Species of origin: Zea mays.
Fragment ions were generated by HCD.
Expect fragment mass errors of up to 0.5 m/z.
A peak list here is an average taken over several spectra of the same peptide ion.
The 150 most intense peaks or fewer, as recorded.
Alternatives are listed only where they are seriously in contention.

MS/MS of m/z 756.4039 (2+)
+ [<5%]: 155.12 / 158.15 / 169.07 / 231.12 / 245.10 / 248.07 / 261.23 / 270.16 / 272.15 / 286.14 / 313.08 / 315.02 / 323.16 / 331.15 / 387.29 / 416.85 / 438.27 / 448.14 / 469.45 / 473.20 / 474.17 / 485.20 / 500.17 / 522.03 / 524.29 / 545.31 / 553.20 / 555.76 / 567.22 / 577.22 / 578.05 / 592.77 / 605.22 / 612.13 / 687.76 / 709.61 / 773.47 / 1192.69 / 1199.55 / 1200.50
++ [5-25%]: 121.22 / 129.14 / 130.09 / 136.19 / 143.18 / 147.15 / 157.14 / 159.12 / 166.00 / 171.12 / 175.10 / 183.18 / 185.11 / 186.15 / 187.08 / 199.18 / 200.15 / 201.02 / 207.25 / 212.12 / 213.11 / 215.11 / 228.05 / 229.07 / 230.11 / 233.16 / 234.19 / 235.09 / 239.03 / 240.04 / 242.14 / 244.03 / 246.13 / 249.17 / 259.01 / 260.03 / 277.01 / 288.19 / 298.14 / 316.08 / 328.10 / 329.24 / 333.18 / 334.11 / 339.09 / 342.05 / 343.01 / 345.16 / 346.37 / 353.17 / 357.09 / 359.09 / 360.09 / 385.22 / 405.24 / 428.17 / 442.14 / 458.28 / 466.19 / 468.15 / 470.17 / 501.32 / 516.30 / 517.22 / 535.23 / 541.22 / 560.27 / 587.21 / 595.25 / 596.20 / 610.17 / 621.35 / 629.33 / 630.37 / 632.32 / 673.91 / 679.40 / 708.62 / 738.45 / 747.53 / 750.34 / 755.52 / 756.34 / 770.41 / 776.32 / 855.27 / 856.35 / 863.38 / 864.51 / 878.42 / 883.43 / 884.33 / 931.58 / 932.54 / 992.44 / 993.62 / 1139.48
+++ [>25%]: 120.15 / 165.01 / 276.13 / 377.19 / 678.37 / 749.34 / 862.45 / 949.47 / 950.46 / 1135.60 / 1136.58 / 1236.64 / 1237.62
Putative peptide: FQTWSIAGYLVAR
Probability: 0.99
Other contenders: -
PTMs: none | Molecular formula: C72H106N18O18 | Calculated monoisotopic mass: 1510.7932 Da | Explained intensity: 45% | Bonds covered: 11 of 12 | Order taken from the database: F1-Q2
Interpreted peaks:
  175.10 y1
  246.13 y2
  345.16 y3
  458.28 y4
  621.35 y5
  678.37 y6
  749.34 y7
  862.45 y8
  949.47 y9
  1135.60 y10
  1236.64 y11
  276.13 b2
  377.19 b3
  229.07 y2-NH3
  931.58 y9-H2O
  259.01 b2-NH3
  359.09 b3-H2O
  545.31 b4-H2O
  632.32 b5-H2O
  248.07 a2
  535.23 a4
  136.19 imm Y
  159.12 imm W
  679.40 y6 isotope
  750.34 y7 isotope
  863.38 y8 isotope
  950.46 y9 isotope
  1136.58 y10 isotope
  1237.62 y11 isotope